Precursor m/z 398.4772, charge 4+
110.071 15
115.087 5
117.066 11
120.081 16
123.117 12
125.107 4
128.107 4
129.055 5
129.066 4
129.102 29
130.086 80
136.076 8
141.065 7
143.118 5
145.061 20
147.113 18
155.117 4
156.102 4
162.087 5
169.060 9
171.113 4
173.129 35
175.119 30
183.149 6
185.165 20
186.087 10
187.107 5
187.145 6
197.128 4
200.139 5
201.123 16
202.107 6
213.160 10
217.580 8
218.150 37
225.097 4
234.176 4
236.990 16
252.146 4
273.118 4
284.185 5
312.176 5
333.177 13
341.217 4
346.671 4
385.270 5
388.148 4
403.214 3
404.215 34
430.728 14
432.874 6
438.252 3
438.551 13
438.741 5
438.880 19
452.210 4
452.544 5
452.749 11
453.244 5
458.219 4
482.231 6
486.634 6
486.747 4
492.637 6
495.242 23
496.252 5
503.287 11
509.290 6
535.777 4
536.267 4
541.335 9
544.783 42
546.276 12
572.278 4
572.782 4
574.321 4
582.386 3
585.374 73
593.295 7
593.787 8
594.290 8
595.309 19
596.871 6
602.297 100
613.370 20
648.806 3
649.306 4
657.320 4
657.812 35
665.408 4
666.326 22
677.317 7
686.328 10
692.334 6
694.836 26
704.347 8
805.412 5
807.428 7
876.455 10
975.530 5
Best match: IVKEAHEPLAVADAK (99%)
PTMs: none
Molecular formula: C71H119N19O22
Monoisotopic mass: 1589.8777 Da
Precursor mass error: +1.2 ppm
Intensity explained: 27%
Cleavages seen: 9 of 14
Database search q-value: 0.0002
Fragment ions: y1 = 147.113; y2 = 218.150; y3 = 333.177; y4 = 404.215; y5 = 503.287; y5²⁺ = 252.146; y6 = 574.321; b2 = 213.160; b5 = 541.335; b8²⁺ = 452.749; b9²⁺ = 509.290; y1-H2O = 129.102; y1-NH3 = 130.086; y2-H2O = 200.139; y2-NH3 = 201.123; a2 = 185.165; imm(H) = 110.071

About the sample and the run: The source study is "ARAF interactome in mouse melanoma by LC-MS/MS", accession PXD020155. The material is from Mus musculus. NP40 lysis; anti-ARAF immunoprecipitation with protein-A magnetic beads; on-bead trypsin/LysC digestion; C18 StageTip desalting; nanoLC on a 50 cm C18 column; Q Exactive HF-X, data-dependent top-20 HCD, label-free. The sample: strain: NRAS-mutated mouse melanoma cells; material: cultured melanoma cells; medium: HAM F-12 with 10% fetal bovine serum; extract: anti-ARAF immunoprecipitation, on-bead tryptic digest. Digestion was done with trypsin. The fragmentation method was HCD, and the measurements were made on Q Exactive HF-X.